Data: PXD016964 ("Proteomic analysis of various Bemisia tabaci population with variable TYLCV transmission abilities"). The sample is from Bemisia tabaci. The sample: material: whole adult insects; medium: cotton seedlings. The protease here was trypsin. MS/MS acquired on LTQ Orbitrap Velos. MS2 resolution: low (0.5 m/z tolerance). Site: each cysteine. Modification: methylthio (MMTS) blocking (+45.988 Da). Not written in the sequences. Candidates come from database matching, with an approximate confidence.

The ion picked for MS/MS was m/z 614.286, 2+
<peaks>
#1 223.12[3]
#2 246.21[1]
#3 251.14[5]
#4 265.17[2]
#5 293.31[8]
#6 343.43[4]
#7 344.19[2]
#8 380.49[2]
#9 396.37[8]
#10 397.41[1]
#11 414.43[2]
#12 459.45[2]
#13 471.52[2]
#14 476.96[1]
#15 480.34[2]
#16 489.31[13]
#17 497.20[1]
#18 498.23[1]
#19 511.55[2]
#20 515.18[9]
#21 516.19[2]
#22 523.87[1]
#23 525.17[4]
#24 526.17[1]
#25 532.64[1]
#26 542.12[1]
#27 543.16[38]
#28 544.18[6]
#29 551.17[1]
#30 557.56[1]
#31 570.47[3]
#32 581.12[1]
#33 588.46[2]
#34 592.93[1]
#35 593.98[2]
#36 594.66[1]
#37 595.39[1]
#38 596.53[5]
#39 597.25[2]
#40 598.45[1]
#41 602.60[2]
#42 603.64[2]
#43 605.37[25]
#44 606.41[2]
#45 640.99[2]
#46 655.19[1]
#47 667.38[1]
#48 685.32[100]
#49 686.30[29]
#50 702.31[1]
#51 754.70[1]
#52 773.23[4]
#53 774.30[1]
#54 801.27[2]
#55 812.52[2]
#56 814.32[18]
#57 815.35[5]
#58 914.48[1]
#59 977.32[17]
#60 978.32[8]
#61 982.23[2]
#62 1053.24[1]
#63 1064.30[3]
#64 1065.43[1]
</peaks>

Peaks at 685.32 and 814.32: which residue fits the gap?
Subtraction gives 129.00, which matches the residue mass of glutamate (E) (129.04).

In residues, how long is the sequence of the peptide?
The peptide is 10 residues long.

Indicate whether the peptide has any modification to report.
No, none.

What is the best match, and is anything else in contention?
* YSYEPENVAR [very high]

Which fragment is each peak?
a2: 223.12
b2: 251.14
y6^2+: 343.43
y8-18^2+: 480.34
y8^2+: 489.31
a4: 515.18
b4-18: 525.17
b4-18 13C: 526.17
b4: 543.16
b4 13C: 544.18
y5: 588.46
prec-18^2+: 605.37
y6: 685.32
y6 13C: 686.30
y7: 814.32
y7 13C: 815.35
y8: 977.32
y8 13C: 978.32
y9: 1064.30
y9 13C: 1065.43

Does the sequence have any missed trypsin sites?
Zero.

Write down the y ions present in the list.
y5, y6, y7, y8 and y9.

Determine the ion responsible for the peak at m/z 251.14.
At m/z 251.14 the ion is b2, which denotes the first 2 residues (YS), charge 1+.